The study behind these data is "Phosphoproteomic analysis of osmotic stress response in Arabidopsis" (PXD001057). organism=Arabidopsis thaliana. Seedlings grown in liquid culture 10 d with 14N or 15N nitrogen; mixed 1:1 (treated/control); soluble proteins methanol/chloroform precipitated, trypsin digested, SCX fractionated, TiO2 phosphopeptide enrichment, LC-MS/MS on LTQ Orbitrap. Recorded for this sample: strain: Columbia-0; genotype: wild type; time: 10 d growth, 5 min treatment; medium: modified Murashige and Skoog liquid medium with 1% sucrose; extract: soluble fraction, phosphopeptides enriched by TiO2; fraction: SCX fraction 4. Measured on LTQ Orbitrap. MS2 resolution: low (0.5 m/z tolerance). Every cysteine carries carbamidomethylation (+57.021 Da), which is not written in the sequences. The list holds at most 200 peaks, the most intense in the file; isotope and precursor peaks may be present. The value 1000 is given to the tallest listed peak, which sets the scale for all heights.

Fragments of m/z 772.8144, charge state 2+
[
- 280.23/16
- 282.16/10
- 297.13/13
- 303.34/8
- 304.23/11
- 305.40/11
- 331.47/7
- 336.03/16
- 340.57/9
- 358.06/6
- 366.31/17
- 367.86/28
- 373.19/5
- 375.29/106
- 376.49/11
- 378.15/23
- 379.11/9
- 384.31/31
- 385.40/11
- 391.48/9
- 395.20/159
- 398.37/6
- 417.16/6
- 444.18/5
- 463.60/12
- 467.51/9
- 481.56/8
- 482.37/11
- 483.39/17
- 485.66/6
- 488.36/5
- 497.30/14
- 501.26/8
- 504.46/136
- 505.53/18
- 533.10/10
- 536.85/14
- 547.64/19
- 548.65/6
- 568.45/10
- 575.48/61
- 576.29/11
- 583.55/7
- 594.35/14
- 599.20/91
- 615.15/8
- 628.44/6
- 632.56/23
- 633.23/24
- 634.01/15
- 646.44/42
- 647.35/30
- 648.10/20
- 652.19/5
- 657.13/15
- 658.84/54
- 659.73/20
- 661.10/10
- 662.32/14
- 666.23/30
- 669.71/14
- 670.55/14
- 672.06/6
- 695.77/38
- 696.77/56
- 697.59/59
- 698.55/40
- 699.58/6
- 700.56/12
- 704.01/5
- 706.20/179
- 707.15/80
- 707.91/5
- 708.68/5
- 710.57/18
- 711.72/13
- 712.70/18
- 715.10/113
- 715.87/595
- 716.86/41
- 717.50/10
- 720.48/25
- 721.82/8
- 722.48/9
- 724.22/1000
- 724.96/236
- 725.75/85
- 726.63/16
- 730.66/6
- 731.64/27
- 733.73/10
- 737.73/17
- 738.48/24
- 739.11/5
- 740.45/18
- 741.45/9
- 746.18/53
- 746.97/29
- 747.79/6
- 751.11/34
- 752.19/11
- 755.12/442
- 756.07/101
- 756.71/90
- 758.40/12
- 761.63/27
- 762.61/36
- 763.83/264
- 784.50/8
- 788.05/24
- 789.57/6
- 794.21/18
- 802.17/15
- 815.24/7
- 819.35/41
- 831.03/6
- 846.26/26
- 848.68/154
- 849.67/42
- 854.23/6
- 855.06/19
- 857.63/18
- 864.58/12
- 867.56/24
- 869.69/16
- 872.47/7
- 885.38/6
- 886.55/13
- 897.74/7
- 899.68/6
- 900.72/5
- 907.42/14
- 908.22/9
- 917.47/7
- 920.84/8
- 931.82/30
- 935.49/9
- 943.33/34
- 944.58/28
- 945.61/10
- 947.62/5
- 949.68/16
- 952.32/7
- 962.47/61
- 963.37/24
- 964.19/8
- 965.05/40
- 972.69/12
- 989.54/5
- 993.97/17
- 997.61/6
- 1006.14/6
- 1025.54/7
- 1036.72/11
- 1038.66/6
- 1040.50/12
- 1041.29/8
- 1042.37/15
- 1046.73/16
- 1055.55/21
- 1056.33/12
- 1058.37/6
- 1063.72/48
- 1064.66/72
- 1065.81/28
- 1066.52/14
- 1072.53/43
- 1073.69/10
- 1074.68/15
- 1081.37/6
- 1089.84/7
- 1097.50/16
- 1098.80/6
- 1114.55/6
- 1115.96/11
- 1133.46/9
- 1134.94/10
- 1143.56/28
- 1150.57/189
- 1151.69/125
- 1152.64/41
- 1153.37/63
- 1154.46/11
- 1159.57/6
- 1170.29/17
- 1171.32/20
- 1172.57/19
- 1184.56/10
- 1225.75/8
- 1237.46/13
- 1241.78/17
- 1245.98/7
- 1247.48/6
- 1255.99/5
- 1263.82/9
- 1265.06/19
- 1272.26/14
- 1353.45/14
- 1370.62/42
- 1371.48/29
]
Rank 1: S[+79.9663]NLSTNSDAAEAER [99%]
Formula: C56H94N19O30P; Bond coverage: 10 of 13; Organism: Arabidopsis thaliana; Observed mass: 1543.614 Da
Annotated peaks: 375.29 is y3, 376.49 is y3 isotope, 378.15 is b3-NH3, 379.11 is b3-NH3 isotope, 384.31 is b4-H3PO4, 385.40 is b4-H3PO4 isotope, 395.20 is b3, 504.46 is y4, 505.53 is y4 isotope, 575.48 is y5, 576.29 is y5 isotope, 599.20 is b6-H3PO4, 632.56 is y12++, 646.44 is y6, 724.22 is prec-H3PO4++, 763.83 is prec-H2O++, 848.68 is y8, 849.67 is y8 isotope, 943.33 is b10-H3PO4, 962.47 is y9, 963.37 is y9 isotope, 1063.72 is y10, 1072.53 is b11-H3PO4, 1073.69 is b11-H3PO4 isotope, 1143.56 is b12-H3PO4, 1150.57 is y11, 1151.69 is y11 isotope, 1153.37 is b11-NH3, 1154.46 is b11-NH3 isotope, 1370.62 is b13, 1371.48 is b13 isotope